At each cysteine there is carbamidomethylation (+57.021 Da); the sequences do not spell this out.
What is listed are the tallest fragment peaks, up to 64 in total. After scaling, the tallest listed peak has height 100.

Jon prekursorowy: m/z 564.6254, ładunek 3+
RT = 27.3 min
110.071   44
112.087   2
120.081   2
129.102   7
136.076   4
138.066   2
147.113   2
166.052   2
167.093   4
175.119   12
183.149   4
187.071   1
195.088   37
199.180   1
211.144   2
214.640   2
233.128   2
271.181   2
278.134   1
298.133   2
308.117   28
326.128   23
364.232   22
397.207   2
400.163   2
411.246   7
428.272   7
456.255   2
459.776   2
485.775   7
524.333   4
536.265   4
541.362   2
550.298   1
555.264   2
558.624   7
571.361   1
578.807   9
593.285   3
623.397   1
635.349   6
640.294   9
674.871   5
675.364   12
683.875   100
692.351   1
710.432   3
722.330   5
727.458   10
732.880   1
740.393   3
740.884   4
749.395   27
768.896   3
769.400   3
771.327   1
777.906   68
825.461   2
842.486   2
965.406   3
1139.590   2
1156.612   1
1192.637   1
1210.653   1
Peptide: HGMPLGEQDSVLPRR
Confidence: very strong
Modified residues: none | Calculated mass: 1690.8573 Da | Matched intensity: 93% | Cleavages seen: 12 of 14 | Order not fixed by the main ion series: S10-V11, P13-R14
Fragment assignments: 110.071 = imm H | 112.087 = imm R-NH3 | 167.093 = a2+ | 175.119 = y1+ | 183.149 = internal PL-CO | 187.071 = internal GE | 195.088 = b2+ | 211.144 = internal PL | 214.640 = y3++ | 271.181 = y4++ | 298.133 = a3+ | 308.117 = b3-H2O+ | 326.128 = b3+ | 364.232 = y6++ | 397.207 = internal PLGE | 411.246 = y3-NH3+ | 428.272 = y3+ | 456.255 = y12+++ | 485.775 = y8++ | 524.333 = y4-NH3+ | 536.265 = b5+ | 541.362 = y4+ | 550.298 = y9++ | 558.624 = parent-H2O+++ | 578.807 = y10++ | 593.285 = b6+ | 623.397 = y5-NH3+ | 635.349 = y11++ | 640.294 = internal PLGEQD | 674.871 = y12-H2O++ | 675.364 = y12-NH3++ | 683.875 = y12++ | 710.432 = y6-NH3+ | 722.330 = b7+ | 727.458 = y6+ | 740.393 = y13-H2O++ | 740.884 = y13-NH3++ | 749.395 = y13++ | 768.896 = y14-H2O++ | 769.400 = y14-NH3++ | 777.906 = y14++ | 825.461 = y7-NH3+ | 842.486 = y7+ | 965.406 = b9+ | 1139.590 = y10-NH3+ | 1156.612 = y10+

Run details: The sample: run type: standard. Precursors were fragmented using HCD. The sample consists of synthetic peptides.